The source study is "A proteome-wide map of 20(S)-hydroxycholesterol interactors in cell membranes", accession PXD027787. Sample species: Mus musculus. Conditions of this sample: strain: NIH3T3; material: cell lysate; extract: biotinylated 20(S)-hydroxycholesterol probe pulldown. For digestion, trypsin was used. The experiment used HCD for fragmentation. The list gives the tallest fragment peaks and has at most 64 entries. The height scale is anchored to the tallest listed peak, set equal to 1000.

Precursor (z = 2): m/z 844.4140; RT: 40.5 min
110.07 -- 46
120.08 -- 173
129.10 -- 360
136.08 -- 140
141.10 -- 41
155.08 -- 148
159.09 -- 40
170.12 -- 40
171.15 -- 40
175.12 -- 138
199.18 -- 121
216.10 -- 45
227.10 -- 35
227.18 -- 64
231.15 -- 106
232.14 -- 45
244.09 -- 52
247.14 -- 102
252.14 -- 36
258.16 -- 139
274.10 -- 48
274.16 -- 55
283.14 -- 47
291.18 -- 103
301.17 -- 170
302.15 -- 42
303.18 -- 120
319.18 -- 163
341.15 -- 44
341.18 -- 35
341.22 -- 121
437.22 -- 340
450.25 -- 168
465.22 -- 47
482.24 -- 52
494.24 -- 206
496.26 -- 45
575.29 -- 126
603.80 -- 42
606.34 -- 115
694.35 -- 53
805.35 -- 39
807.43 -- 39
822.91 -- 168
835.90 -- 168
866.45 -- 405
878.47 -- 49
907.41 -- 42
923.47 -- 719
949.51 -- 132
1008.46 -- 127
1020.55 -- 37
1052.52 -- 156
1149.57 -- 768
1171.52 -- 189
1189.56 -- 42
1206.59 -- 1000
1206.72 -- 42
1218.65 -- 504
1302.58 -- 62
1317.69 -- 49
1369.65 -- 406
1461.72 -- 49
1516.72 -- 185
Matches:
  [Carbamyl]-KFYGPEGPYGVFAGR (90%)
Modified residues: carbamylation on the N-terminus | Chemical formula: C80H110N20O21 | Precursor error: -1.2 ppm | Backbone bonds with an ion: 12 of 14 | Organism: Mus musculus | Stretches of unproven order: P8-Y9, G10-V11
Assigned peaks: 1206.59 = y12, 1149.57 = y11, 923.47 = y9, 1369.65 = y13, 866.45 = y8, 1516.72 = y14, 120.08 = immonium F, 301.17 = b2-H2O, 450.25 = y4, 835.90 = p-NH3(2+), 319.18 = b2, 1052.52 = y10, 155.08 = internal GP, 136.08 = immonium Y, 175.12 = y1, 575.29 = y11(2+), 303.18 = y3, 606.34 = y6, 291.18 = a2, 247.14 = internal VF, 482.24 = b3, 465.22 = b3-NH3, 232.14 = y2, 341.15 = internal GPEG, 1189.56 = y12-NH3, 603.80 = y12(2+), 302.15 = b2-NH3, 805.35 = b7-NH3, 227.10 = internal PE